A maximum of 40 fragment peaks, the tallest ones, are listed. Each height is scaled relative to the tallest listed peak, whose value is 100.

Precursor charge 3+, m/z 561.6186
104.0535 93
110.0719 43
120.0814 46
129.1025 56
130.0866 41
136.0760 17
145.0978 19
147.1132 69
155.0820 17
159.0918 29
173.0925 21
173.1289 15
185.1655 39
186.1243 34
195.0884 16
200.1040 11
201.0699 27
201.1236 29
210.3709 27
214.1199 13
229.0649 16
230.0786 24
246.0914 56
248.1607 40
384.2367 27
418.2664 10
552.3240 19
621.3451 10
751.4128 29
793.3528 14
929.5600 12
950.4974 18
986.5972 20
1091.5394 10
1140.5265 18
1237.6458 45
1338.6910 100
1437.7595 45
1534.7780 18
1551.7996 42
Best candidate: MNVTFTLRDDELTK
Estimated probability: 90%
Modified residues: none
Formula: C72H119N19O25S
Calculated monoisotopic mass: 1681.8345 Da
Cleavages seen: 6 of 13
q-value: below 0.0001
From protein: Phosphoserine aminotransferase (serC, P80862)
Species: Bacillus subtilis
Observed mass: 1681.834 Da
Stretches of unproven order: F5-L12
Fragment ions: 104.0535 immonium M, 120.0814 immonium F, 129.1025 y1-H2O, 130.0866 y1-NH3, 147.1132 y1, 173.1289 internal VT-CO, 186.1243 internal NV-CO, 201.1236 internal VT, 214.1199 internal NV, 229.0649 b2-NH3, 246.0914 b2, 248.1607 y2, 1237.6458 y10, 1338.6910 y11, 1437.7595 y12, 1534.7780 y13-NH3, 1551.7996 y13

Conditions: The material is from Bacillus subtilis subsp. subtilis str. 168. Sample conditions: strain: 168. enzyme=trypsin. MS instrument: Q Exactive.